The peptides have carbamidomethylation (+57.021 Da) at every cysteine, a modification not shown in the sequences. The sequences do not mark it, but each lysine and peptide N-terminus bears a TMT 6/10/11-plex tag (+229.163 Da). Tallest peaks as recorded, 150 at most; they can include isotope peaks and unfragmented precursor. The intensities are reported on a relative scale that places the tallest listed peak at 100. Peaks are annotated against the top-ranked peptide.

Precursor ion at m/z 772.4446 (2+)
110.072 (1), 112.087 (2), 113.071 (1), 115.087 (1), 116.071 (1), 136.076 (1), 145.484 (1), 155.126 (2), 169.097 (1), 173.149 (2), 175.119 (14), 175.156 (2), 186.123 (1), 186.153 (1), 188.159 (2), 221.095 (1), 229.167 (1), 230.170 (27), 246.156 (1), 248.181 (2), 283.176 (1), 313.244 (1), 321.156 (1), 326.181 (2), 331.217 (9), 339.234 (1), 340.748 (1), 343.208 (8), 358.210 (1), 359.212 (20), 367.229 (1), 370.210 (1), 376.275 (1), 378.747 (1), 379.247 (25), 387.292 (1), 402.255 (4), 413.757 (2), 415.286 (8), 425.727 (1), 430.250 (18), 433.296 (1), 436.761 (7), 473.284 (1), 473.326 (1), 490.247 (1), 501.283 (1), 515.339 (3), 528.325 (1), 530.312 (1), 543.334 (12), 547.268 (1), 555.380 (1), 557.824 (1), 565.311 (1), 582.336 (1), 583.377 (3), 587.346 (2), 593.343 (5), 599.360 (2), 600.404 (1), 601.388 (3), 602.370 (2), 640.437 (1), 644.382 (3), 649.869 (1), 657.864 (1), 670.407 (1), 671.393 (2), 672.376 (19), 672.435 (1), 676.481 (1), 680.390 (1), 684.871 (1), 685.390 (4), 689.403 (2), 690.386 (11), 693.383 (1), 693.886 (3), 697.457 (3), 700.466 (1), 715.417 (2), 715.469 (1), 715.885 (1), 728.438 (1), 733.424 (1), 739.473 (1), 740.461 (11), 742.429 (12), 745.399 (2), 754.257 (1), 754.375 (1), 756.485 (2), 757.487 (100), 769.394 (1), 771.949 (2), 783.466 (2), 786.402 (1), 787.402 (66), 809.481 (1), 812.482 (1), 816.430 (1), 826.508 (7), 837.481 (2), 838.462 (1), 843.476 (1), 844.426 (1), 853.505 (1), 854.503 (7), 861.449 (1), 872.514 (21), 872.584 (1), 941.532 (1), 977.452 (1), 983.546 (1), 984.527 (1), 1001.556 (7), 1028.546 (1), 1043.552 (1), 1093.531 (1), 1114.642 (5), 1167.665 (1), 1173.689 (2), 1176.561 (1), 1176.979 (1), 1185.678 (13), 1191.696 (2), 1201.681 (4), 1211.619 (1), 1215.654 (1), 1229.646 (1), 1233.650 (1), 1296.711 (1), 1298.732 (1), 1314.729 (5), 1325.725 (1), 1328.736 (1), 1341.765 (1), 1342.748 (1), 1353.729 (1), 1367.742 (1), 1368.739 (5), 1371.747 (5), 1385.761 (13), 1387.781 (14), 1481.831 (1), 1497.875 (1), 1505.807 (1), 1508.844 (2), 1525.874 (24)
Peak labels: 112.087 -> imm R-17; 169.097 -> int. PA; 175.119 -> y1; 230.170 -> intact tag; 246.156 -> y2; 326.181 -> y3-17; 331.217 -> a1; 343.208 -> y3; 359.212 -> b1; 379.247 -> y5(2+); 387.292 -> int. GK-28; 402.255 -> a2; 415.286 -> int. GK; 430.250 -> b2; 436.761 -> y6(2+); 501.283 -> y7(2+); 515.339 -> a3; 530.312 -> int. N[+0.9840]GK; 543.334 -> b3; 557.824 -> y8(2+); 583.377 -> int. GKPA; 593.343 -> y9(2+); 644.382 -> a4; 649.869 -> b8(2+); 672.376 -> b4; 685.390 -> b9(2+); 700.466 -> y4; 740.461 -> y5-17; 757.487 -> y5; 769.394 -> b5-18; 787.402 -> b5; 816.430 -> a6; 844.426 -> b6; 872.514 -> y6; 983.546 -> y7-18; 984.527 -> y7-17; 1001.556 -> y7; 1114.642 -> y8; 1167.665 -> y9-18; 1173.689 -> a7; 1185.678 -> y9; 1201.681 -> b7; 1298.732 -> b8
Interpretation: EALEN[+0.9840]GKPAR - 0.99
Modifications: deamidation on N5; Share of listed intensity explained: 68%; Backbone bonds with an ion: 9 of 9; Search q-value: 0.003; Measured neutral mass: 1542.875 Da; Residues the ladder does not order: none

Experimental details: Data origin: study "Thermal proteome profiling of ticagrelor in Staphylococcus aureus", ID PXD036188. organism=Staphylococcus aureus. Enzymatic digestion was performed using trypsin. The data come from Q Exactive.